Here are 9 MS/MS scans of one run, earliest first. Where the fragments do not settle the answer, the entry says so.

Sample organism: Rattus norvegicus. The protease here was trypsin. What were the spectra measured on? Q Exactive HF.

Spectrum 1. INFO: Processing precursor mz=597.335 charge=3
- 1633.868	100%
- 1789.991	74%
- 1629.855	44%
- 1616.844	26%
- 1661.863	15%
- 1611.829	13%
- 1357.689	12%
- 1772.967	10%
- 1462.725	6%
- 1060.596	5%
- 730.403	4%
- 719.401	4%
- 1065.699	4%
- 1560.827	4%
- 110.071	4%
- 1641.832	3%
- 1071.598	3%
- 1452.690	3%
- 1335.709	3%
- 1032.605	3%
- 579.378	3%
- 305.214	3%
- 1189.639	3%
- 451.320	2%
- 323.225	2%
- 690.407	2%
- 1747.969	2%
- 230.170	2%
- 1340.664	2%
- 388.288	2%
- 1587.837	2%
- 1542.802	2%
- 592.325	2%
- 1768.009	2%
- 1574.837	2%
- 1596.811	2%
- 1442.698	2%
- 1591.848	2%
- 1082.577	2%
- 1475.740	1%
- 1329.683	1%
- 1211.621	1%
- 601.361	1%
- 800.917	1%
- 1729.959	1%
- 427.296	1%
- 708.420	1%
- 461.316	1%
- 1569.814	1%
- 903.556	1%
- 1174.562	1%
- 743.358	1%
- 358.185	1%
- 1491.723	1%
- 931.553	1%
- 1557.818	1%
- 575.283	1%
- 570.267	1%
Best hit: (+304.21)-REEVLEEGAK(+304.21) plus a sodium ion in place of a proton (+21.982 Da), site not determined (confidence 40%) or anything else (confidence 60%)
Precursor neutral mass: 1788.983 Da
Fragment annotation: 451.320 [y1] | 579.378 [y3] | 730.403 [y4] | 1071.598 [y7] | 1329.683 [y9] | 461.316 [b1] | 719.401 [b3] | 931.553 [b5] | 1060.596 [b6] | 1211.621 [b7] | 903.556 [a5] | 1032.605 [a6] | 1789.991 [precursor] | 305.214 [tag ion]

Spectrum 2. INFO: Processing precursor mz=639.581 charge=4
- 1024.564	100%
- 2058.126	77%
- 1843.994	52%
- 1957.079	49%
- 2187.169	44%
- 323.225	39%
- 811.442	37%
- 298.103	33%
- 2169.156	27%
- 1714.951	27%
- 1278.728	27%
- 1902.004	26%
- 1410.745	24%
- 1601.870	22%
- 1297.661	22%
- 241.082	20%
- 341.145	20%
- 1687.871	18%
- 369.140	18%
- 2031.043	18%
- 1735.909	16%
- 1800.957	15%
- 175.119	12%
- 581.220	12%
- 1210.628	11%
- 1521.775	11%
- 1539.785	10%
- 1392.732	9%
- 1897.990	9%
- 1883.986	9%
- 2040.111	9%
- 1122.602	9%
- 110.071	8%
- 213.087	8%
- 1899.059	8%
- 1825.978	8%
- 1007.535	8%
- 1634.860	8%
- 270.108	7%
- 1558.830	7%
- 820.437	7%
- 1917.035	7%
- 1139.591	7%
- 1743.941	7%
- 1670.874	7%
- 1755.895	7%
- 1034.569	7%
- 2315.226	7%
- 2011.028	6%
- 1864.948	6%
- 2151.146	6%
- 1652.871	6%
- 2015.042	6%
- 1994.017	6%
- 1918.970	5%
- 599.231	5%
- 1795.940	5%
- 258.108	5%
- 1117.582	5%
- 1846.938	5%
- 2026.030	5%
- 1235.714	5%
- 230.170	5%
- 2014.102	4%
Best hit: (+304.21)-Q(-17.03)EGAETLELSADGRPVTTHTR (confidence 70%) or anything else (confidence 30%)
Precursor neutral mass: 2554.295 Da
Fragment annotation: 175.119 [y1] | 811.442 [y7] | 1024.564 [y9] | 1139.591 [y10] | 1210.628 [y11] | 1297.661 [y12] | 1410.745 [y13] | 1539.785 [y14] | 1652.871 [y15] | 2011.028 [y19] | 1007.535 [y9-NH3] | 1392.732 [y13-H2O] | 1521.775 [y14-H2O] | 1634.860 [y15-H2O] | 1735.909 [y16-H2O] | 1864.948 [y17-H2O] | 258.108 [internal-EGA] | 110.071 [imm(H)]

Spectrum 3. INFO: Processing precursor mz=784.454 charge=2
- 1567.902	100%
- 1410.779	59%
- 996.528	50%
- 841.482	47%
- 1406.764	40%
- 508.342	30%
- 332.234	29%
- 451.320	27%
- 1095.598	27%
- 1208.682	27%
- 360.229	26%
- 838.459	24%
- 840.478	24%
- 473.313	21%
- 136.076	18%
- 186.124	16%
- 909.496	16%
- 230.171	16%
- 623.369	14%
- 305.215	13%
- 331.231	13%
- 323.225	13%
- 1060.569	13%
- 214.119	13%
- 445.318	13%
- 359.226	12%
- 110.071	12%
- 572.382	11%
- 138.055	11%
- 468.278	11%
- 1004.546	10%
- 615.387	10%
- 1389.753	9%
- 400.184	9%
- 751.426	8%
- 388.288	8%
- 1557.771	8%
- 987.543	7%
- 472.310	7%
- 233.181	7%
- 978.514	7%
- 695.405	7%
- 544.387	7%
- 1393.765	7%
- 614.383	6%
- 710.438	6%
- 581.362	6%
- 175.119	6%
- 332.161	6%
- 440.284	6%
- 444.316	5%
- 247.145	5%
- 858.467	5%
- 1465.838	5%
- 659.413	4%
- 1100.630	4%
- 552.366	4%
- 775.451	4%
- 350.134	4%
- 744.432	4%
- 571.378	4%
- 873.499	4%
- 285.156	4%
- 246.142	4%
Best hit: (+304.21)-YINYGTTK(+304.21) (confidence 90%)
Modifications: a TMTpro tag on the N-terminus and a TMTpro tag on K8
Intensity explained: 23%
Bond coverage: 6 of 7
From protein: Vesicular glutamate transporter 2 (Slc17a6, Q9JI12)
Organism: Rattus norvegicus
Precursor neutral mass: 1566.893 Da
Peptide ends: one end was not made by the enzyme
Fragment annotation: 451.320 [y1] | 552.366 [y2] | 710.438 [y4] | 873.499 [y5] | 987.543 [y6] | 1100.630 [y7] | 468.278 [b1] | 581.362 [b2] | 695.405 [b3] | 858.467 [b4] | 440.284 [a1] | 775.451 [precursor-H2O++] | 1567.902 [precursor] | 136.076 [imm(Y)] | 305.215 [tag ion]

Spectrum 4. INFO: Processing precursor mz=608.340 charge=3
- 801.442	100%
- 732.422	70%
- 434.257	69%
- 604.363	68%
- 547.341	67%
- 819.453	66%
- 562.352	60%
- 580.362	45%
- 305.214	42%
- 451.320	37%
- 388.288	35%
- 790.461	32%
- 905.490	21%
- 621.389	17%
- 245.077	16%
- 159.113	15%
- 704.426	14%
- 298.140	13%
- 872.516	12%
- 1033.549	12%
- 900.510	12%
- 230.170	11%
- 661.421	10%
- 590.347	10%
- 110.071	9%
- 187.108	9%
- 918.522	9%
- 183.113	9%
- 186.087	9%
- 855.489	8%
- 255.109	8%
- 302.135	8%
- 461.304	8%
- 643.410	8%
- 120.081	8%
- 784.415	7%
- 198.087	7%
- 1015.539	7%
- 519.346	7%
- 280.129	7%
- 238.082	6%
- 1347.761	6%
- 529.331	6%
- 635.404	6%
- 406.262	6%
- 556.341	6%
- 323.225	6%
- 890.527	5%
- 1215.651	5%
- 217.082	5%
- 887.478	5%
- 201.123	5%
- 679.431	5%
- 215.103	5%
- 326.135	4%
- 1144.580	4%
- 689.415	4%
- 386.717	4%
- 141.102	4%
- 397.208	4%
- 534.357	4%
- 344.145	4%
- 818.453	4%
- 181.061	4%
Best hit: (+304.21)-EIGQSVDE(-18.01)VEK(+304.21) (confidence 80%) or (+304.21)-EIGQSVD(-18.01)EVEK(+304.21) (confidence 5%) or anything else (confidence 15%)
From protein: Spectrin beta chain (Sptbn1, A6JQC5)
Organism: Rattus norvegicus
Precursor neutral mass: 1821.998 Da
Fragment annotation, assuming the first: 451.320 [y1] | 580.362 [y2] | 679.431 [y3] | 790.461 [y4] | 905.490 [y5] | 434.257 [b1] | 547.341 [b2] | 604.363 [b3] | 732.422 [b4] | 819.453 [b5] | 918.522 [b6] | 1033.549 [b7] | 1144.580 [b8] | 562.352 [y2-H2O] | 661.421 [y3-H2O] | 887.478 [y5-H2O] | 529.331 [b2-H2O] | 801.442 [b5-H2O] | 900.510 [b6-H2O] | 1015.539 [b7-H2O] | 406.262 [a1] | 519.346 [a2] | 704.426 [a4] | 890.527 [a6] | 159.113 [internal-SV-CO] | 186.087 [internal-GQ] | 187.108 [internal-SV] | 215.103 [internal-VD] | 302.135 [internal-SVD] | 326.135 [internal-VDE(-18.01)] | 305.214 [tag ion]

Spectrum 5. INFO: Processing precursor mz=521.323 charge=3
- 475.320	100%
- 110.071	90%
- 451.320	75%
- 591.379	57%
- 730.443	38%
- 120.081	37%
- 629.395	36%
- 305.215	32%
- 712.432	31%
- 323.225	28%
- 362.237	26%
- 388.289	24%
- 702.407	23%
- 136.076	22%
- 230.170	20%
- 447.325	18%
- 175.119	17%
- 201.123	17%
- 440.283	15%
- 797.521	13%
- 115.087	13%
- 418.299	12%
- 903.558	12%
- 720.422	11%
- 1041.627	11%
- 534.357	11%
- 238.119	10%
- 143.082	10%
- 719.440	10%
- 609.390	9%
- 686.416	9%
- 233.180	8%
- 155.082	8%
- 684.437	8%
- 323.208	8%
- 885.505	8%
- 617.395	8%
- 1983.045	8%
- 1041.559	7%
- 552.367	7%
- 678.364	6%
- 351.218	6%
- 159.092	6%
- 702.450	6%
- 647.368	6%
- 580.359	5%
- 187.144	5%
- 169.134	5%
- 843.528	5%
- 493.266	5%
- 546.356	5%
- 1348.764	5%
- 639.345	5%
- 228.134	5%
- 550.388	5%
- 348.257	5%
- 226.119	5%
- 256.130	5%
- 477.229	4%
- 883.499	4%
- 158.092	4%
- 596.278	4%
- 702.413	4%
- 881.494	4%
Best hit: not identified
Precursor neutral mass: 1560.947 Da

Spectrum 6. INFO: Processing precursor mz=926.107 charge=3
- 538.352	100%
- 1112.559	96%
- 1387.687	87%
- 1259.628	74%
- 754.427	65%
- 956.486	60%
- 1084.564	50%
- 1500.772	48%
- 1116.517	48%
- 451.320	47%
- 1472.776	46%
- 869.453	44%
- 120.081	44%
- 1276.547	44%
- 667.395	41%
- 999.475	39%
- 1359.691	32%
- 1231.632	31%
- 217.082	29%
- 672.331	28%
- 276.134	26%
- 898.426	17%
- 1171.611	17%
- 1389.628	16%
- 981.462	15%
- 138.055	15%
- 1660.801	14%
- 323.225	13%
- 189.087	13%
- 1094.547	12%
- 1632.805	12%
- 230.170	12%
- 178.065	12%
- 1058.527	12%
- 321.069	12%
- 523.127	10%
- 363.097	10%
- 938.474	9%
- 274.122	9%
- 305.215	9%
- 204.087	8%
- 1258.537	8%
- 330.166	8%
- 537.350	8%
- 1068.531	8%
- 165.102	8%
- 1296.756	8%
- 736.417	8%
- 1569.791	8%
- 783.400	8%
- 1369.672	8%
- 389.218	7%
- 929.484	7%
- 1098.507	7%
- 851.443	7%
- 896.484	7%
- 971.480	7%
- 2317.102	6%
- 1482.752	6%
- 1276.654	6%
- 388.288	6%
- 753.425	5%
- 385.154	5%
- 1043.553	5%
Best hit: SEIEGRPETIFQLC(+57.02)C(+57.02)SDSESK(+304.21) (confidence 99%)
Modifications: carbamidomethylation on C14, carbamidomethylation on C15 and a TMTpro tag on K21
Intensity explained: 88%
Bond coverage: 16 of 20
From protein: TIAM Rac1 associated GEF 2 (Tiam2, D3ZMS5)
Organism: Rattus norvegicus
Precursor neutral mass: 2775.299 Da
Fragment annotation: 451.320 [y1] | 538.352 [y2] | 667.395 [y3] | 754.427 [y4] | 869.453 [y5] | 956.486 [y6] | 1116.517 [y7] | 1276.547 [y8] | 1389.628 [y9] | 217.082 [b2] | 330.166 [b3] | 672.331 [b6] | 898.426 [b8] | 999.475 [b9] | 1112.559 [b10] | 1259.628 [b11] | 1387.687 [b12] | 1500.772 [b13] | 1660.801 [b14] | 736.417 [y4-H2O] | 851.443 [y5-H2O] | 938.474 [y6-H2O] | 1098.507 [y7-H2O] | 1258.537 [y8-H2O] | 981.462 [b9-H2O] | 1094.547 [b10-H2O] | 1369.672 [b12-H2O] | 1482.752 [b13-H2O] | 189.087 [a2] | 971.480 [a9] | 1084.564 [a10] | 1231.632 [a11] | 1359.691 [a12] | 1472.776 [a13] | 1632.805 [a14] | 274.122 [internal-LC(+57.02)] | 276.134 [internal-FQ] | 321.069 [internal-C(+57.02)C(+57.02)] | 363.097 [internal-C(+57.02)SD] | 389.218 [internal-IFQ] | 523.127 [internal-C(+57.02)C(+57.02)SD] | 120.081 [imm(F)] | 305.215 [tag ion]

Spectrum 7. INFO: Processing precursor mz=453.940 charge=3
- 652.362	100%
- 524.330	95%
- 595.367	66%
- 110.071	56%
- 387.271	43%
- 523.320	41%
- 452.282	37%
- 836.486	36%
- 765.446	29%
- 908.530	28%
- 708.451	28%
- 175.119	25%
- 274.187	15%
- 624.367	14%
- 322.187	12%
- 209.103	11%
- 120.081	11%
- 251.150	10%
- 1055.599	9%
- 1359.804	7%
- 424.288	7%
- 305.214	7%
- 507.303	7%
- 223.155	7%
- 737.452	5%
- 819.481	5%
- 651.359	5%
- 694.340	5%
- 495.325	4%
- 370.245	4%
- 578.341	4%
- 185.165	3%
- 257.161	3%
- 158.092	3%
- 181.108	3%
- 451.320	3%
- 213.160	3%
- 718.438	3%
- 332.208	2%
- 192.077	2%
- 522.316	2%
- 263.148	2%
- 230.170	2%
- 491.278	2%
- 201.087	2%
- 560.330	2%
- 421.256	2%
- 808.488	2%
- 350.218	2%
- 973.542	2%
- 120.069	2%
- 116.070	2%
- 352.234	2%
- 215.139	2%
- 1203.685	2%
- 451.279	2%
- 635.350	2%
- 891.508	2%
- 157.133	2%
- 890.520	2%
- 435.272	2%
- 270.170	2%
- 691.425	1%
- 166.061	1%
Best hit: (+304.21)-FAELAHLVR (confidence 99%)
Modifications: a TMTpro tag on the N-terminus
Intensity explained: 93%
Bond coverage: 8 of 8
From protein: Huntingtin (Htt, P51111)
Organism: Rattus norvegicus
Precursor neutral mass: 1358.798 Da
Fragment annotation: 175.119 [y1] | 274.187 [y2] | 387.271 [y3] | 524.330 [y4] | 595.367 [y5] | 708.451 [y6] | 908.530 [y8] | 452.282 [b1] | 523.320 [b2] | 652.362 [b3] | 765.446 [b4] | 836.486 [b5] | 973.542 [b6] | 158.092 [y1-NH3] | 257.161 [y2-NH3] | 370.245 [y3-NH3] | 507.303 [y4-NH3] | 578.341 [y5-NH3] | 691.425 [y6-NH3] | 819.481 [y7-H2O] | 890.520 [y8-H2O] | 891.508 [y8-NH3] | 424.288 [a1] | 495.325 [a2] | 624.367 [a3] | 737.452 [a4] | 808.488 [a5] | 1359.804 [precursor] | 181.108 [internal-AH-CO] | 185.165 [internal-LV-CO] | 201.087 [internal-AE] | 209.103 [internal-AH] | 213.160 [internal-LV] | 223.155 [internal-HL-CO] | 251.150 [internal-HL] | 322.187 [internal-LAH] | 350.218 [internal-HLV] | 421.256 [internal-AHLV] | 435.272 [internal-LAHL] | 110.071 [imm(H)] | 120.081 [imm(F)] | 305.214 [tag ion]

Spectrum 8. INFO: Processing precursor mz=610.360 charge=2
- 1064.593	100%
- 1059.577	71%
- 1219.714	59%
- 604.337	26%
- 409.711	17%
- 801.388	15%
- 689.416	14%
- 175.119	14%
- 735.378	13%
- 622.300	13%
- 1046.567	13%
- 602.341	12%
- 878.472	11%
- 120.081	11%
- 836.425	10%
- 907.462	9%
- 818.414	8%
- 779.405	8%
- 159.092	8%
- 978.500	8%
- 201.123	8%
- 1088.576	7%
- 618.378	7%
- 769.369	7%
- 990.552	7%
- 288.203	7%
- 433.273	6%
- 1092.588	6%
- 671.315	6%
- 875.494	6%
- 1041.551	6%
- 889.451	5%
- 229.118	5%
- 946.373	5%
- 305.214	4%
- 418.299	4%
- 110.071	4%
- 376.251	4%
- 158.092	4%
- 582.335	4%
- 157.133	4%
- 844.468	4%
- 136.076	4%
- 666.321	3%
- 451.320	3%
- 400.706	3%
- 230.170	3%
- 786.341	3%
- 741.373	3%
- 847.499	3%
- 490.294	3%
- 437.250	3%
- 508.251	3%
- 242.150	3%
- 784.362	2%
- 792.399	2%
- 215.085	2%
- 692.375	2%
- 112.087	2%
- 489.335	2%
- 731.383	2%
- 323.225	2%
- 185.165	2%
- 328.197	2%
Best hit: (+304.21)-ALEAWLGR (confidence 80%) or anything else (confidence 20%)
Precursor neutral mass: 1218.705 Da
Fragment annotation: 175.119 [y1] | 602.341 [y5] | 731.383 [y6] | 844.468 [y7] | 376.251 [b1] | 489.335 [b2] | 618.378 [b3] | 689.416 [b4] | 875.494 [b5] | 158.092 [y1-NH3] | 328.197 [y3-NH3] | 847.499 [a5] | 1219.714 [precursor] | 112.087 [imm(R-NH3)] | 159.092 [imm(W)] | 305.214 [tag ion]

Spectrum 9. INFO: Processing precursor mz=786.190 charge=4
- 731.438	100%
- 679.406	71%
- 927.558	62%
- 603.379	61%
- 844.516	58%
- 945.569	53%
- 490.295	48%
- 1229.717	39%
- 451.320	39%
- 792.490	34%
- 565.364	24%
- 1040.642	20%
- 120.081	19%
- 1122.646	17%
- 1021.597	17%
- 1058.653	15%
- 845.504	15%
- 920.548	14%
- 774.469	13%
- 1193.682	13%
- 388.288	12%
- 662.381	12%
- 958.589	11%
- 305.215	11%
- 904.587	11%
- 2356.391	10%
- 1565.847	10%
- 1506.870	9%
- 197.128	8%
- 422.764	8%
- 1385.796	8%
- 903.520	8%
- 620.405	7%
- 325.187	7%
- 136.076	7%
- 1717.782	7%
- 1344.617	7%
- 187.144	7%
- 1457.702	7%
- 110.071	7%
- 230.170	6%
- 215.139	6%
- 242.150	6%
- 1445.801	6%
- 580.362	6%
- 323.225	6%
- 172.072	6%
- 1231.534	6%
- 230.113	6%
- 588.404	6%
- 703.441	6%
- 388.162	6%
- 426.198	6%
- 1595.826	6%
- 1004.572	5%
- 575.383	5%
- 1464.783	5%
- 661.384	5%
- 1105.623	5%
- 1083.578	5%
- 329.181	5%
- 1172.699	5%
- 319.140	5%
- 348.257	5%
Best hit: (+304.21)-GQIQITINGFSISN(+0.98)GLATTQINNK(+304.21) (confidence 90%)
Modifications: a TMTpro tag on the N-terminus, deamidation on N14 and a TMTpro tag on K24
Intensity explained: 80%
Bond coverage: 17 of 23
From protein: UDP-N-acetylglucosamine--peptide N-acetylglucosaminyltransferase 110 kDa subunit (Ogt, P56558)
Organism: Rattus norvegicus
Precursor neutral mass: 3140.731 Da
Fragment annotation: 451.320 [y1] | 565.364 [y2] | 679.406 [y3] | 792.490 [y4] | 920.548 [y5] | 1021.597 [y6] | 1122.646 [y7] | 1193.682 [y8] | 1565.847 [y12] | 490.295 [b2] | 603.379 [b3] | 731.438 [b4] | 844.516 [b5] | 945.569 [b6] | 1058.653 [b7] | 1172.699 [b8] | 1229.717 [b9] | 662.381 [y3-NH3] | 903.520 [y5-NH3] | 1004.572 [y6-NH3] | 1105.623 [y7-NH3] | 927.558 [b6-H2O] | 1040.642 [b7-H2O] | 1445.801 [b11-H2O] | 575.383 [a3] | 703.441 [a4] | 172.072 [internal-NG] | 187.144 [internal-IT-CO] | 197.128 [internal-IT-H2O] | 215.139 [internal-IT] | 230.113 [internal-TQ] | 242.150 [internal-QI] | 319.140 [internal-NGF] | 329.181 [internal-TIN] | 120.081 [imm(F)] | 305.215 [tag ion]